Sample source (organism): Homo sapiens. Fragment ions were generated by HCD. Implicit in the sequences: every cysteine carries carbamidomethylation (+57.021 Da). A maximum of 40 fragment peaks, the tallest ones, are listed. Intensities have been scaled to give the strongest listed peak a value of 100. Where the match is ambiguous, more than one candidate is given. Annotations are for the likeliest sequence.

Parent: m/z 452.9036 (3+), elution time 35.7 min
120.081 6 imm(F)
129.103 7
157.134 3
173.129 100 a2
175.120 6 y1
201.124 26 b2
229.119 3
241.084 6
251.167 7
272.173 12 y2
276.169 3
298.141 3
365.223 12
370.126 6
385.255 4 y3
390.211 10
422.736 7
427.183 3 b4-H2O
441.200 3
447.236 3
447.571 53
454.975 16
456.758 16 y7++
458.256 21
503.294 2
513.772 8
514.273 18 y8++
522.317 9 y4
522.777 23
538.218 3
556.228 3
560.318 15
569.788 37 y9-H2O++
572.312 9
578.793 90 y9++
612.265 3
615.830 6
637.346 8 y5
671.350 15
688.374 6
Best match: SIEDFKDHIPR
ID confidence: 99%
Cleavages seen: 8 of 10 | Protein's organism: Homo sapiens | Observed mass: 1355.689 Da | Residues whose order the peaks leave open: S1-I2, F5-K6